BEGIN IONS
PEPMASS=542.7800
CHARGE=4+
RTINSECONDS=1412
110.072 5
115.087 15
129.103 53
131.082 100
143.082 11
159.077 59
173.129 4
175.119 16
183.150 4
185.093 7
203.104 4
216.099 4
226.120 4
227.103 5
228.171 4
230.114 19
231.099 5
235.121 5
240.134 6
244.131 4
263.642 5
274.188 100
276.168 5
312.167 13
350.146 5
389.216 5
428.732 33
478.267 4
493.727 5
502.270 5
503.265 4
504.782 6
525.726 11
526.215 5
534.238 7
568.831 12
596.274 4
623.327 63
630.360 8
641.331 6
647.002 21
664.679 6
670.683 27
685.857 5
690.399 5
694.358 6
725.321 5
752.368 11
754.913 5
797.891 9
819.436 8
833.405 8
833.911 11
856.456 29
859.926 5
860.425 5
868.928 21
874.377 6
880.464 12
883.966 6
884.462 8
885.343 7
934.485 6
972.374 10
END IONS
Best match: SAAATEEEKDKKKEPHDVR (confidence 99%)
Modifications: none; Molecular formula: C90H150N28O34; Theoretical neutral mass: 2167.0869 Da; Matched intensity: 65%; Measured neutral mass: 2167.091 Da; Order taken from the database: K9-D10
Labelled peaks:
* 110.072 = immonium H
* 115.087 = int. AA-CO
* 131.082 = a2
* 143.082 = int. AA
* 159.077 = b2
* 175.119 = y1
* 203.104 = int. TE-CO
* 227.103 = int. EP
* 230.114 = b3
* 231.099 = int. TE
* 235.121 = int. PH
* 244.131 = int. KD
* 263.642 = y4²⁺
* 274.188 = y2
* 312.167 = y5²⁺
* 350.146 = int. PHD
* 389.216 = y3
* 503.265 = y17⁴⁺
* 504.782 = y8²⁺
* 568.831 = y9²⁺
* 623.327 = y5
* 647.002 = y16³⁺
* 670.683 = y17³⁺
* 690.399 = y11²⁺
* 694.358 = y18³⁺
* 752.368 = y6
* 754.913 = y12²⁺
* 819.436 = y13²⁺
* 880.464 = y7
* 883.966 = y14²⁺
* 884.462 = y14²⁺ M+1
* 934.485 = y15²⁺

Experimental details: Species sampled: Homo sapiens. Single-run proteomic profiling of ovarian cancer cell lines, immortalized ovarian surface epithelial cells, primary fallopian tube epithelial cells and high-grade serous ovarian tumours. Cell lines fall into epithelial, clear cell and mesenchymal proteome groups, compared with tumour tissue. Sample details: material: cell line; strain: PEO1. Proteolytic enzyme: trypsin. Fragmented using HCD.